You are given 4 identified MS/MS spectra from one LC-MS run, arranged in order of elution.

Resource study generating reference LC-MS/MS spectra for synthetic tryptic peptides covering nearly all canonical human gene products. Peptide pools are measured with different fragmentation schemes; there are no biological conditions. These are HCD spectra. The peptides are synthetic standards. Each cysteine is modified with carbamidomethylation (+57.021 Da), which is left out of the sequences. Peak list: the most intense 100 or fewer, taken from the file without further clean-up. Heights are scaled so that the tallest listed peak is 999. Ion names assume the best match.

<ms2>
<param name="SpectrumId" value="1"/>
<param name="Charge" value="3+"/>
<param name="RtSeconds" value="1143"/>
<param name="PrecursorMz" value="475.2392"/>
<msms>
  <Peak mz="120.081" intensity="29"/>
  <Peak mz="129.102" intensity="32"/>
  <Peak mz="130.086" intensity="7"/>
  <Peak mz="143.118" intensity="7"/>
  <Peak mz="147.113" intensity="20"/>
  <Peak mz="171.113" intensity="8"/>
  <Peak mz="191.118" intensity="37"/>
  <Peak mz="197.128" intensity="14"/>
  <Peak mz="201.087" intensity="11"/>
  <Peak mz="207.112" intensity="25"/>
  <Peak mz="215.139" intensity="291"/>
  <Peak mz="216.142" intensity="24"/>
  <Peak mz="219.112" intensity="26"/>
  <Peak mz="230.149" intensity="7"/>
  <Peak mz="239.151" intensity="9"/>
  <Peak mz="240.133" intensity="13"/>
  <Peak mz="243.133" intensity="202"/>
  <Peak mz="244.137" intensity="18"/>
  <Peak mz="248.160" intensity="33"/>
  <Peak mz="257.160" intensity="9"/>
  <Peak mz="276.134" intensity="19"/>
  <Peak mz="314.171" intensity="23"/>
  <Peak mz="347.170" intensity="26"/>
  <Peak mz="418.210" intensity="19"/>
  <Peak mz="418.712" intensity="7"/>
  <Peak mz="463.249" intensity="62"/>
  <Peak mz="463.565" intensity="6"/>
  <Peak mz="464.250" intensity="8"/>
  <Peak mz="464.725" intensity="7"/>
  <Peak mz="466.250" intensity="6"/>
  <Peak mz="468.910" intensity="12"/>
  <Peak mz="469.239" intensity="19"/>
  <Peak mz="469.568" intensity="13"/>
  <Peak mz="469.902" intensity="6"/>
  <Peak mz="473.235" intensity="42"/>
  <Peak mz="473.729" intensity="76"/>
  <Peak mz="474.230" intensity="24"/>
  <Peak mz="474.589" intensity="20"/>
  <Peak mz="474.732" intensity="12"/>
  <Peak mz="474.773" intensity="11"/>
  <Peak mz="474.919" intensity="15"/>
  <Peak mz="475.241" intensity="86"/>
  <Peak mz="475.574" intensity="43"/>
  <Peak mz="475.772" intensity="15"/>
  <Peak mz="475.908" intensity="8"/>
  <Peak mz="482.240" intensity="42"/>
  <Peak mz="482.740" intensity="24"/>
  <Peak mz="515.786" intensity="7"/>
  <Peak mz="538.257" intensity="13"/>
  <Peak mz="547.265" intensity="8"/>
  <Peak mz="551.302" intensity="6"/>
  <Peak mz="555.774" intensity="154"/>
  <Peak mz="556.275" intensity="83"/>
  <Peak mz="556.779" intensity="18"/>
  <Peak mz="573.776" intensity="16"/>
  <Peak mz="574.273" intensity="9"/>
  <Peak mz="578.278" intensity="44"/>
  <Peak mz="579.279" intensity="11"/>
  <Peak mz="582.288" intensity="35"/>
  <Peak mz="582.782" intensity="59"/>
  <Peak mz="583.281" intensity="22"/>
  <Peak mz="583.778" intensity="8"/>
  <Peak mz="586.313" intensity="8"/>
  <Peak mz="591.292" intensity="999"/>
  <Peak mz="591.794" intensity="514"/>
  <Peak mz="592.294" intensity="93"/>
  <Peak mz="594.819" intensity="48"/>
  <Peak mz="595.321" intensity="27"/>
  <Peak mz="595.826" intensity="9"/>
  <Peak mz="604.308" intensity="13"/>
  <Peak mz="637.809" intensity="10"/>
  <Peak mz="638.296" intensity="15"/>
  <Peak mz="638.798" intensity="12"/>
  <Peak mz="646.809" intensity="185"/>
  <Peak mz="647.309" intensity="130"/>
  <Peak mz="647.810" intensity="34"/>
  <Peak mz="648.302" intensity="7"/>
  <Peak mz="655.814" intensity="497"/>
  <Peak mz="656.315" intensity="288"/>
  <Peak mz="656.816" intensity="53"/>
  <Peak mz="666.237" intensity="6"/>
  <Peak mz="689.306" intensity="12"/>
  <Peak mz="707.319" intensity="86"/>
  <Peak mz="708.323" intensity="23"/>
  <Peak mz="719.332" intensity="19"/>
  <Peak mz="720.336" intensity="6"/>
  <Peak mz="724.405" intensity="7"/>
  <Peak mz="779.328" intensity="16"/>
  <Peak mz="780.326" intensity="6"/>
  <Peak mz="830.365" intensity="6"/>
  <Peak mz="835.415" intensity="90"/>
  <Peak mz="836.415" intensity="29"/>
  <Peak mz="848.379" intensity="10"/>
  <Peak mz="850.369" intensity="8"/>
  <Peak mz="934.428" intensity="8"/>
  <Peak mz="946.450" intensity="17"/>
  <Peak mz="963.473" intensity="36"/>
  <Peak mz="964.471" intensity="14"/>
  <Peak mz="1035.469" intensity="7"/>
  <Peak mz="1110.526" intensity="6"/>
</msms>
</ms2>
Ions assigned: 591.292 y10 2+, 591.794 y10 2+ M+1, 655.814 y11 2+, 215.139 a2, 656.315 y11 2+ M+1, 243.133 b2, 646.809 y11-H2O 2+, 555.774 y9 2+, 647.309 y11-H2O 2+ M+1, 592.294 y10 2+ M+2, 835.415 y7, 475.241 precursor 3+, 707.319 y6, 556.275 y9 2+ M+1, 463.249 y4, 582.782 y10-NH3 2+, 656.816 y11 2+ M+2, 578.278 y5, 475.574 precursor 3+ M+1, 473.235 y8-H2O 2+, 482.240 y8 2+, 191.118 int(AF-CO), 963.473 y8, 582.288 y10-H2O 2+, 647.810 y11-H2O 2+ M+2, 248.160 y2, 129.102 y1-H2O, 836.415 y7 M+1, 120.081 immonium F, 219.112 int(AF), 347.170 int(AFQ), 216.142 a2 M+1, 482.740 y8 2+ M+1, 314.171 b3, 708.323 y6 M+1, 583.281 y10-NH3 2+ M+1, 147.113 y1, 469.239 precursor-H2O 3+, 418.210 y7 2+, 276.134 int(FQ), 556.779 y9 2+ M+2, 244.137 b2 M+1, 946.450 y8-NH3, 964.471 y8 M+1, 689.306 y6-H2O, 201.087 int(EA), 579.279 y5 M+1, 257.160 int(QK), 475.908 precursor 3+ M+2, 547.265 y9-NH3 2+, 464.250 y4 M+1, 583.778 y10-NH3 2+ M+2, 130.086 y1-NH3, 418.712 y7 2+ M+1, 230.149 y2-H2O
Proposed peptides:
* LEAFQKEDSQTK (confident)
PTMs: none | Chemical formula: C61H98N16O23 | Measured neutral mass: 1422.696 Da

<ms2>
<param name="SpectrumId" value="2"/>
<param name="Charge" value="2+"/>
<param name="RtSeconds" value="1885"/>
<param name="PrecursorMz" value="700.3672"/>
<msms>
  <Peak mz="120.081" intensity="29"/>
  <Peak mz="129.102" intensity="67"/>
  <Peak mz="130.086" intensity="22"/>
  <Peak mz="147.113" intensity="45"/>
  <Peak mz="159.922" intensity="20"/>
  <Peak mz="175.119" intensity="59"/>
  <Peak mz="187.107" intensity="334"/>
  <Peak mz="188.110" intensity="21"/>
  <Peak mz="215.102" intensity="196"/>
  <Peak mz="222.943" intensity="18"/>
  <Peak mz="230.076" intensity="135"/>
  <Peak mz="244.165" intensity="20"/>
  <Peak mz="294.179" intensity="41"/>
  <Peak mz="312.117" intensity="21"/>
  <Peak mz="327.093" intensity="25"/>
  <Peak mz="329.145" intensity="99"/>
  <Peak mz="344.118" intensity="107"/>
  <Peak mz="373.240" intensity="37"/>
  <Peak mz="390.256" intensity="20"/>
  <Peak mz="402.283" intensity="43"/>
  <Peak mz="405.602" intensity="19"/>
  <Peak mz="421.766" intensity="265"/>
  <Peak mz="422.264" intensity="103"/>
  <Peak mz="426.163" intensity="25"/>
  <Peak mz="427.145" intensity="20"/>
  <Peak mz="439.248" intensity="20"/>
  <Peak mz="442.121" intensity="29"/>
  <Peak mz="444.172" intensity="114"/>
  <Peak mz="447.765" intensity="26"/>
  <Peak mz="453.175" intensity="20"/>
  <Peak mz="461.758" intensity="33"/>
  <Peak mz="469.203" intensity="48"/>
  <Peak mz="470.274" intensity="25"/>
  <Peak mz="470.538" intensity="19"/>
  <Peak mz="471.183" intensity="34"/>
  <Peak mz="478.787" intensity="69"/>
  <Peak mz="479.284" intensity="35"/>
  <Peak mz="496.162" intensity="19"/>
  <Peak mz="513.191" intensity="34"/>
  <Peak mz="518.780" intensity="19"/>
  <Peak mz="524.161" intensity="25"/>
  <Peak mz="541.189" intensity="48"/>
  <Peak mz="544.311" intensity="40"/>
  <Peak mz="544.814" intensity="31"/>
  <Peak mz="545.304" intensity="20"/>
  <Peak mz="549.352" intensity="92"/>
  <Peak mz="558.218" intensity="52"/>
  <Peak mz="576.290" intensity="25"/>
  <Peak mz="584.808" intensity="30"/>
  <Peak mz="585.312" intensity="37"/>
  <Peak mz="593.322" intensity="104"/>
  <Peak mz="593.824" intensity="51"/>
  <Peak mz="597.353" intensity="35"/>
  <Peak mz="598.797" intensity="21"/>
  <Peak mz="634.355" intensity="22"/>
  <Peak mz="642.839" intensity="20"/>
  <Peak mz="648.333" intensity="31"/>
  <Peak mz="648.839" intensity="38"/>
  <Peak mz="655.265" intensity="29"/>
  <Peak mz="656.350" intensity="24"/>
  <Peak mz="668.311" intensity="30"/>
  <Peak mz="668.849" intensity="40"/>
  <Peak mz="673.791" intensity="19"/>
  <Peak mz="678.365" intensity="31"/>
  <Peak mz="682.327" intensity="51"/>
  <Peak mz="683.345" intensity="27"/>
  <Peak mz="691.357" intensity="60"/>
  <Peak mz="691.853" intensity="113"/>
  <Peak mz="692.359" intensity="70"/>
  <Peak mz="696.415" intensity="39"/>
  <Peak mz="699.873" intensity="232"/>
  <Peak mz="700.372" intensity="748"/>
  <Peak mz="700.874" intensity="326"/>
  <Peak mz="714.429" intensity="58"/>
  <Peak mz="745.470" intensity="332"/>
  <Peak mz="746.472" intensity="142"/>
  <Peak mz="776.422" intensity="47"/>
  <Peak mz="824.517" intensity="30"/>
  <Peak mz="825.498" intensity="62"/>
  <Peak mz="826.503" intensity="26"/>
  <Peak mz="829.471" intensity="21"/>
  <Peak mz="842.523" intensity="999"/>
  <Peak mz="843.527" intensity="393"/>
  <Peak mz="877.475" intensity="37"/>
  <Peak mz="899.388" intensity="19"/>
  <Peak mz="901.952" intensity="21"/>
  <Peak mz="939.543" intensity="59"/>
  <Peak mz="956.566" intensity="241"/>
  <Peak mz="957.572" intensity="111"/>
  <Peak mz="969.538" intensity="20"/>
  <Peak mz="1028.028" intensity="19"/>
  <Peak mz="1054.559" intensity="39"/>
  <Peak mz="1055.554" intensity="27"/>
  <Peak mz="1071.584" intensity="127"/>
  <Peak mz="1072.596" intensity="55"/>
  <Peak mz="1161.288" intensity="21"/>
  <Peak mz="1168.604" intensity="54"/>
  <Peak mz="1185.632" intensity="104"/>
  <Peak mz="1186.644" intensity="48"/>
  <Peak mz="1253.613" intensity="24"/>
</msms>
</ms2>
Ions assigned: 842.523 y7, 700.372 precursor 2+, 843.527 y7 M+1, 187.107 a2, 745.470 y6, 700.874 precursor 2+ M+1, 421.766 y7 2+, 956.566 y8, 215.102 b2, 746.472 y6 M+1, 230.076 int(ND), 1071.584 y9, 444.172 b4, 691.853 precursor-NH3 2+, 957.572 y8 M+1, 344.118 int(NDN), 593.322 y10 2+, 1185.632 y10, 422.264 y7 2+ M+1, 329.145 b3, 549.352 y4, 692.359 precursor-NH3 2+ M+1, 478.787 y8 2+, 129.102 y1-H2O, 825.498 y7-NH3, 691.357 precursor-H2O 2+, 939.543 y8-NH3, 1072.596 y9 M+1, 1168.604 y10-NH3, 558.218 b5, 593.824 y10 2+ M+1, 1186.644 y10 M+1, 541.189 b5-NH3, 147.113 y1, 402.283 y3, 294.179 int(PPV), 696.415 int(PPVFRV), 1054.559 y9-NH3, 373.240 y6 2+, 585.312 y10-NH3 2+ M+1, 597.353 int(PPVFR), 479.284 y8 2+ M+1, 584.808 y10-NH3 2+, 655.265 b6, 120.081 immonium F, 1055.554 y9-NH3 M+1, 826.503 y7-NH3 M+1, 426.163 b4-H2O, 470.274 y8-NH3 2+, 130.086 y1-NH3, 312.117 b3-NH3, 188.110 a2 M+1, 427.145 b4-NH3
Proposed peptides:
* DVNDNPPVFRVK (confident)
PTMs: none | Chemical formula: C62H98N18O19 | Measured neutral mass: 1398.720 Da

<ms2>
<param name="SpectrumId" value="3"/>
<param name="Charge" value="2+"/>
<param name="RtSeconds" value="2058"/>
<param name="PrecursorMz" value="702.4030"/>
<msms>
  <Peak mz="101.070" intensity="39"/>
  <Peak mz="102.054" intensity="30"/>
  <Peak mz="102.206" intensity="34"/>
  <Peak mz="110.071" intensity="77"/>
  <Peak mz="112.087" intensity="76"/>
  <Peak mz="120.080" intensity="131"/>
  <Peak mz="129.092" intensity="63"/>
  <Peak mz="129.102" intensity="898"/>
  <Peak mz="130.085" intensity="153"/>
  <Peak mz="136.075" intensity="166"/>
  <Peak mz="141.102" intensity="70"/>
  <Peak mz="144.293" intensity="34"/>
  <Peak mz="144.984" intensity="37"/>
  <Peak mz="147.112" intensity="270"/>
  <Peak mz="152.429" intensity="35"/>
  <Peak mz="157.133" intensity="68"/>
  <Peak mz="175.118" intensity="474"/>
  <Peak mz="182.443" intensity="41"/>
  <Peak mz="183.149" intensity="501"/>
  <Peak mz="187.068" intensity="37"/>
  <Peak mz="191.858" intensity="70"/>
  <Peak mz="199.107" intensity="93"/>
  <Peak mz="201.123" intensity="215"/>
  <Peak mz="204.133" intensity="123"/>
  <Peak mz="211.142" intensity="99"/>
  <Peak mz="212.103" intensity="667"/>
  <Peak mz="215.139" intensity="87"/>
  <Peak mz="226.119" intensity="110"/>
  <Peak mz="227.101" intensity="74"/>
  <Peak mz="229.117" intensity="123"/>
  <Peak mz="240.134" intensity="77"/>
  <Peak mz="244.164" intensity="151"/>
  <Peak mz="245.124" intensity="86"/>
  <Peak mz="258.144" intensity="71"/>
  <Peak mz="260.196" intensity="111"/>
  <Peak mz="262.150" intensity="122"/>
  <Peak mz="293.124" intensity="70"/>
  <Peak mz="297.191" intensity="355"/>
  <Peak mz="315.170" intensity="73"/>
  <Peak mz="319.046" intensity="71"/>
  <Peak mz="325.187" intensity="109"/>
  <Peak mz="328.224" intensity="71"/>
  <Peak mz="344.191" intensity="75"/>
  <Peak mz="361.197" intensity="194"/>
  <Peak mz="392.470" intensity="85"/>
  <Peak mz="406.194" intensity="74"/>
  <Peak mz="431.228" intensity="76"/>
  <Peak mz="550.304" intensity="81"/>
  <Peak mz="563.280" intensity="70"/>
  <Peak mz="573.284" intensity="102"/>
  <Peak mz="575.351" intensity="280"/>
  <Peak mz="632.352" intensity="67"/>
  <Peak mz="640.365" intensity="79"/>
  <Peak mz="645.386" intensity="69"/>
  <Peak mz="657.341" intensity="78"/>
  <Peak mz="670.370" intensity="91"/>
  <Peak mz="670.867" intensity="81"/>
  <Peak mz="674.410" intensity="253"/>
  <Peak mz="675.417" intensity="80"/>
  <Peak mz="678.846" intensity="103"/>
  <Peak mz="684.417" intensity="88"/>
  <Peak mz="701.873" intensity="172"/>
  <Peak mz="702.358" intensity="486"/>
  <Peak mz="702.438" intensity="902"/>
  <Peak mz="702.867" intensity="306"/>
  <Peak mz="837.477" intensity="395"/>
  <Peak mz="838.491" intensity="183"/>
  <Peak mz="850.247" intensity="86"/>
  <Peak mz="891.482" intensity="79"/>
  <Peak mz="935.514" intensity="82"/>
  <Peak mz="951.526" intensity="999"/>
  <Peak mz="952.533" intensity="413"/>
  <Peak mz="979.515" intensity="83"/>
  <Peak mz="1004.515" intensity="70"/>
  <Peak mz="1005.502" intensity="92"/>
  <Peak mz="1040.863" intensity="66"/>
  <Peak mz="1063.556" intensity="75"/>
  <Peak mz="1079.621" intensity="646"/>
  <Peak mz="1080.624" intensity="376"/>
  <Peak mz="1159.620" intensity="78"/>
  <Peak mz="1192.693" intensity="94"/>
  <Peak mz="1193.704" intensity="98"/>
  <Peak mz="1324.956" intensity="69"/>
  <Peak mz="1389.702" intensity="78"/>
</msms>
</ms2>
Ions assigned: 951.526 y8, 212.103 b3, 1079.621 y9, 183.149 int(PI-CO), 175.118 y1, 952.533 y8 M+1, 837.477 y7, 1080.624 y9 M+1, 297.191 a4, 575.351 y5, 674.410 y6, 201.123 int(VT), 136.075 immonium Y, 262.150 y2, 325.187 b4, 211.142 int(PI), 1193.704 y10 M+1, 1192.693 y10, 215.139 int(TL), 245.124 y2-NH3, 550.304 b6-NH3, 675.417 y6 M+1, 112.087 immonium R-NH3, 344.191 y3-NH3, 645.386 y11 2+
Proposed peptides:
* GGPIKNYVTLVSR (confident)
PTMs: none | Chemical formula: C63H106N18O18 | Measured neutral mass: 1402.791 Da

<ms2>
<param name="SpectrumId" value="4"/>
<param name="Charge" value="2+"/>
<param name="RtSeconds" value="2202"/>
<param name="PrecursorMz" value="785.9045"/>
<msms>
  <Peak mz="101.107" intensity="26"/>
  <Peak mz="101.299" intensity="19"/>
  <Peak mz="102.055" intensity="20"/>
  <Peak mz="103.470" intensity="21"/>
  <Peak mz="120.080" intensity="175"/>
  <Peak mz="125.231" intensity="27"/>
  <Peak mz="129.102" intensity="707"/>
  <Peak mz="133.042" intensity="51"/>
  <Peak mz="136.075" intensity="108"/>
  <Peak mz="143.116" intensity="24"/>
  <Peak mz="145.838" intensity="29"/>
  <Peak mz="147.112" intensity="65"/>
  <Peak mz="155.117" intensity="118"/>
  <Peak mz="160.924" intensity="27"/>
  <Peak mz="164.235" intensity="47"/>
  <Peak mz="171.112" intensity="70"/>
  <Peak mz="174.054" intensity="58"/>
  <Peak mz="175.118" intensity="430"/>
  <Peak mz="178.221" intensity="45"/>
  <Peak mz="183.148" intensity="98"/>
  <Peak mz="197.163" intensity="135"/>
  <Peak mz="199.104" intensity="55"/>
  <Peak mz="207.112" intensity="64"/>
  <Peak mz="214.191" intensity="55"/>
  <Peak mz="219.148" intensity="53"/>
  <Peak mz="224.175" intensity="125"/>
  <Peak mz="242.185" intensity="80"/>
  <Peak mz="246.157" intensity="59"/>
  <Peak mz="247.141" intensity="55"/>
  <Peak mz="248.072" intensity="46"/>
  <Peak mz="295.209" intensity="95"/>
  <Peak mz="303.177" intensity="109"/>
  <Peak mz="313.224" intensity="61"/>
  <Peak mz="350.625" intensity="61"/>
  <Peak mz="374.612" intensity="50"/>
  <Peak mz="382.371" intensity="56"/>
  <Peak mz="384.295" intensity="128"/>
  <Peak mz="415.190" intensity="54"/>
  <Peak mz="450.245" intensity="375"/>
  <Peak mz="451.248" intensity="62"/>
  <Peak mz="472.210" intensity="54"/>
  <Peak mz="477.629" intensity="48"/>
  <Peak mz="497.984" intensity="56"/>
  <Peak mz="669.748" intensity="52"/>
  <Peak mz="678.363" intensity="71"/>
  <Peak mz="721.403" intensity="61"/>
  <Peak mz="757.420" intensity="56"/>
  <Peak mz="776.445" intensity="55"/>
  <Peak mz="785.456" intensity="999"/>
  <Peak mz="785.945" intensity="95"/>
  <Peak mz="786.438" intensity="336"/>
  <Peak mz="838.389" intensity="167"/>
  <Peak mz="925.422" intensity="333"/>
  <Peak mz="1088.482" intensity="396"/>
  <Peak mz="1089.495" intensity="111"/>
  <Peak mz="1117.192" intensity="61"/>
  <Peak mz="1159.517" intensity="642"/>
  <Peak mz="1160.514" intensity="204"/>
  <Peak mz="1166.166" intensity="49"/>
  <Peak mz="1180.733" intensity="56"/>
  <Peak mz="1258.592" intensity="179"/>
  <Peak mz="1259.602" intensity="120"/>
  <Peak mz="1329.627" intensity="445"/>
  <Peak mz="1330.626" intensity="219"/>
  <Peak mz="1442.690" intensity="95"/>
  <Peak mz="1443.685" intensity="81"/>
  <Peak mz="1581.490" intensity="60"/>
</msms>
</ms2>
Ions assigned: 1159.517 y9, 1329.627 y11, 175.118 y1, 1088.482 y8, 450.245 y3, 925.422 y7, 1330.626 y11 M+1, 1160.514 y9 M+1, 1258.592 y10, 120.080 immonium F, 838.389 y6, 224.175 b2-H2O, 1259.602 y10 M+1, 1089.495 y8 M+1, 303.177 y2, 136.075 immonium Y, 1442.690 y12, 295.209 b3-H2O, 1443.685 y12 M+1, 242.185 b2, 678.363 y5, 171.112 int(AV), 451.248 y3 M+1, 313.224 b3, 214.191 a2, 133.042 immonium C(cam), 248.072 int(SC), 101.107 a1, 143.116 int(AV-CO)
Proposed peptides:
* KLAVAYSCLDFQR (confident)
PTMs: only the fixed ones | Chemical formula: C70H111N19O20S | Measured neutral mass: 1569.794 Da